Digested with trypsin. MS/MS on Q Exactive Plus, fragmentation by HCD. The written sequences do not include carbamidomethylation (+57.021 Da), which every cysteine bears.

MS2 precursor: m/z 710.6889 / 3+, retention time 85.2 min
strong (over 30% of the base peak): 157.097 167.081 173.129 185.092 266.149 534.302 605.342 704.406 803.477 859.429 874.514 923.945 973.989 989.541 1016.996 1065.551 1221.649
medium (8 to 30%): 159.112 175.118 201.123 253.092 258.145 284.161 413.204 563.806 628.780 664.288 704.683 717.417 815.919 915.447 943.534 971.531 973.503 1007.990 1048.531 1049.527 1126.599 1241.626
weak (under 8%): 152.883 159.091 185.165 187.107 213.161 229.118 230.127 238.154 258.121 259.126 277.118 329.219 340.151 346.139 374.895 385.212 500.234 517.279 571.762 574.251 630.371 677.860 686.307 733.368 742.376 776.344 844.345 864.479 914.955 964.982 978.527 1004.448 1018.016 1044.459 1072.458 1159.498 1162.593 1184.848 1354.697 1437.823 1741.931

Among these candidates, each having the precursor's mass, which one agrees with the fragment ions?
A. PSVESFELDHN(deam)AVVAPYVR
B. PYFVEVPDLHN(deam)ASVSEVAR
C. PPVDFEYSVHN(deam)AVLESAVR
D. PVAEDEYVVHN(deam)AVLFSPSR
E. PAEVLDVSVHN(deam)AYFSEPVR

Answer A: PSVESFELDHN(deam)AVVAPYVR. b and y ions matched to peaks: 25 for A, 2 for B, 2 for C, 2 for D and 3 for E.

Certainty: 0.99
Peak labels: 157.10: a2 | 159.11: internal-SV-CO | 167.08: b2-H2O | 175.12: y1 | 185.09: b2 | 187.11: internal-SV | 201.12: internal-VE-CO | 229.12: internal-VE | 253.09: internal-DH | 266.15: b3-H2O | 277.12: internal-FE | 284.16: b3 | 413.20: b4 | 500.23: b5 | 517.28: y4-NH3 | 534.30: y4 | 563.81: y10²⁺ | 605.34: y5 | 628.78: b11²⁺ | 664.29: b12²⁺ | 677.86: y12²⁺ | 704.41: y6 | 704.68: precursor-H2O³⁺ | 733.37: y13-H2O²⁺ | 742.38: y13²⁺ | 776.34: b7 | 803.48: y7 | 815.92: y14²⁺ | 859.43: y15²⁺ | 874.51: y8 | 914.96: y16-H2O²⁺ | 915.45: y16-NH3²⁺ | 923.95: y16²⁺ | 964.98: y17-NH3²⁺ | 989.54: y9 | 1004.45: b9 | 1007.99: y18-H2O²⁺ | 1017.00: y18²⁺ | 1126.60: y10 | 1241.63: y11 | 1354.70: y12